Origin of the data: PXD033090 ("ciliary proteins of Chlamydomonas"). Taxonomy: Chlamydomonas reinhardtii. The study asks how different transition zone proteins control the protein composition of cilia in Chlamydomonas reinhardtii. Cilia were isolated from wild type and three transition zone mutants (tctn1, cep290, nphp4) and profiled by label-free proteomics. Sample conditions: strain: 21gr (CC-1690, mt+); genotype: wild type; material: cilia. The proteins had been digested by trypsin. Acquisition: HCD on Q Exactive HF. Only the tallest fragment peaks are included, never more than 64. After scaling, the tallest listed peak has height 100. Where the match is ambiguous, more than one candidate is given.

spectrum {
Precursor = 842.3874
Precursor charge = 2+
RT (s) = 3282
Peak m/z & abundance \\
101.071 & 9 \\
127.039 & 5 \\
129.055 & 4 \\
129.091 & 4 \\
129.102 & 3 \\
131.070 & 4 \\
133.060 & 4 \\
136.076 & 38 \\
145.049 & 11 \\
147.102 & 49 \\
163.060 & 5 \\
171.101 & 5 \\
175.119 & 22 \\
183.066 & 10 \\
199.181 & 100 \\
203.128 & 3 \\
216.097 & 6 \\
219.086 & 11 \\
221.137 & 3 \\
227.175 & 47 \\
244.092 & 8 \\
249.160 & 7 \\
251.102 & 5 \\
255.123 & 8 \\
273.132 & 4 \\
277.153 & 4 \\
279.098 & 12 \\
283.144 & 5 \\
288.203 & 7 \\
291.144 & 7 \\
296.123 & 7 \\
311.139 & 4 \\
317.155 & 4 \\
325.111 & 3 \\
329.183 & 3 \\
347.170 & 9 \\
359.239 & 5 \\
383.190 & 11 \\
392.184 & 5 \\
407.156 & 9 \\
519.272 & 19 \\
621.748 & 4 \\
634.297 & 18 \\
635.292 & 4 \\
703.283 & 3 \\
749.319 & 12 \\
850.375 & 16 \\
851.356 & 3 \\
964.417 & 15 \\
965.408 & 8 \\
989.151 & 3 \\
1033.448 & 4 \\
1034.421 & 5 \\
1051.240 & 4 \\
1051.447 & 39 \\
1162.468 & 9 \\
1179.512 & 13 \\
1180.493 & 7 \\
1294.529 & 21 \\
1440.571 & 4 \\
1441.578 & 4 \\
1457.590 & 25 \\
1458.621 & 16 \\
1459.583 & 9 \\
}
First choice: IIYDQSNTDDC[Carbamidomethyl]ALR
Posterior probability: 0.99
Modified residues: carbamidomethylation on C11 | Chemical formula: C69H110N20O27S | Error: +1.9 ppm | Explained intensity: 66% | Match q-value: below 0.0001 | Protein match: Uncharacterized protein (CHLRE_17g712900v5, A8JDF0) | Position in protein: 91-104 | Residues whose order the peaks leave open: none
Ion assignments: 199.181 a2+; 227.175 b2+; 1051.447 y9+; 136.076 immonium Y; 1457.590 y12+; 175.119 y1+; 1294.529 y11+; 519.272 y4+; 634.297 y5+; 850.375 y7+; 964.417 y8+; 1179.512 y10+; 749.319 y6+; 279.098 internal-YD; 101.071 immonium Q; 407.156 internal-YDQ; 1162.468 y10-NH3+; 244.092 internal-DQ; 249.160 internal-IY-CO; 288.203 y2+; 216.097 internal-QS; 1034.421 y9-NH3+; 392.184 internal-IYD; 251.102 internal-YD-CO; 359.239 y3+; 277.153 internal-IY; 1441.578 y12-NH3+ iso1; 1440.571 y12-NH3+; 1033.448 b9-NH3+